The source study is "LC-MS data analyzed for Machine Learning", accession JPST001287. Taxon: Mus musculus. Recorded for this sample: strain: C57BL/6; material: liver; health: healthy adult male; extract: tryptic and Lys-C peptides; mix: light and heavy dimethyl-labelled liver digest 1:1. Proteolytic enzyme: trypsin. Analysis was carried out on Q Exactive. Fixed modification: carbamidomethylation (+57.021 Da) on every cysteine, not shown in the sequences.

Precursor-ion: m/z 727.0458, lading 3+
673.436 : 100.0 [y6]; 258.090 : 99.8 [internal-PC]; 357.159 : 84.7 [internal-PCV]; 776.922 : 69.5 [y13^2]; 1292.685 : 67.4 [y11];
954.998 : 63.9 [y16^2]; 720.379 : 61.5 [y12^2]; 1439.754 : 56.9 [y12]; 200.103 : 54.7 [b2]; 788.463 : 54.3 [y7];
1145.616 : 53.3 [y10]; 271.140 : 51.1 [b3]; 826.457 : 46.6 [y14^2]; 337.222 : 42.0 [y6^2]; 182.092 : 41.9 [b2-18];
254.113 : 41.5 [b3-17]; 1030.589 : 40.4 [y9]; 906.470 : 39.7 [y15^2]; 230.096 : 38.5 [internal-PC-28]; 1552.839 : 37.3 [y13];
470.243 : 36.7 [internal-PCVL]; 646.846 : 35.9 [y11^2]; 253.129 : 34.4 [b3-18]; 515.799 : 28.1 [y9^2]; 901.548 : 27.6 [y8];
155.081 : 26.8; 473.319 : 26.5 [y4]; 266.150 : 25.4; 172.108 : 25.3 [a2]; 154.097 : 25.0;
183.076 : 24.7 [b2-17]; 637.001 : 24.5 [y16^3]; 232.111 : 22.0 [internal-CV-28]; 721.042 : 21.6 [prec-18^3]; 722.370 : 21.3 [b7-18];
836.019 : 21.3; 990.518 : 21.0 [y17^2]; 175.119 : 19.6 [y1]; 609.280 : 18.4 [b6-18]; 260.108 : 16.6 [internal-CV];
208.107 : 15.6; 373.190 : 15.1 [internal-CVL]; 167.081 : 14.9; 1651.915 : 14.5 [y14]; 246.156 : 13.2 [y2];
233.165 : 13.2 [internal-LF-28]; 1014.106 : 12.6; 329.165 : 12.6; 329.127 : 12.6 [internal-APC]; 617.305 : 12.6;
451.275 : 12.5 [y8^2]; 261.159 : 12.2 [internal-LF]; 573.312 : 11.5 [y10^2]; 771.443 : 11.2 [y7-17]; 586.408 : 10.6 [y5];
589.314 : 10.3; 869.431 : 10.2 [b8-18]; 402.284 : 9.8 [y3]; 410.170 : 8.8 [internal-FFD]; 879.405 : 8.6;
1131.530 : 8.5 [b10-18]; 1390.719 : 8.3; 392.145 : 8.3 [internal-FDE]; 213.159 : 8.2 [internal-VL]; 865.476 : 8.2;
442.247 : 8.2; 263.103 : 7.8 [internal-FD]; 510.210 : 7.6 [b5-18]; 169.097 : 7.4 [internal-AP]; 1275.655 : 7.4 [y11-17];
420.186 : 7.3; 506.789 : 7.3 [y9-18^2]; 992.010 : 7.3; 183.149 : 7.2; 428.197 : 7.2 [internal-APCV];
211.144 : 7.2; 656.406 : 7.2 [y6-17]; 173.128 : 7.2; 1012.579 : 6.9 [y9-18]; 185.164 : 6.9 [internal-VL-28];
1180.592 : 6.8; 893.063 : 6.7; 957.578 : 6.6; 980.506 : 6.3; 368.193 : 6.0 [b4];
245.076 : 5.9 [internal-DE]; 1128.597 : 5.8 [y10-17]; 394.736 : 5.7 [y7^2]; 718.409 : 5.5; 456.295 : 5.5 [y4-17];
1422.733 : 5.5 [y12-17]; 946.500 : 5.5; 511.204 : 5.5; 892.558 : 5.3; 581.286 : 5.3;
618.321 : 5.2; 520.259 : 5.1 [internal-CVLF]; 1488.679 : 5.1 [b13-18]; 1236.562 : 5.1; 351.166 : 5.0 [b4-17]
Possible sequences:
  QAAPCVLFFDELDSIAK[Dimethyl]AR [fairly high]
Error: +0.6 ppm | Explained intensity: 86% | Bond coverage: 17 of 18 | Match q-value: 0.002 | Organism: Mus musculus | Neutral mass: 2178.116 Da | Order not fixed by the main ion series: Q1-A2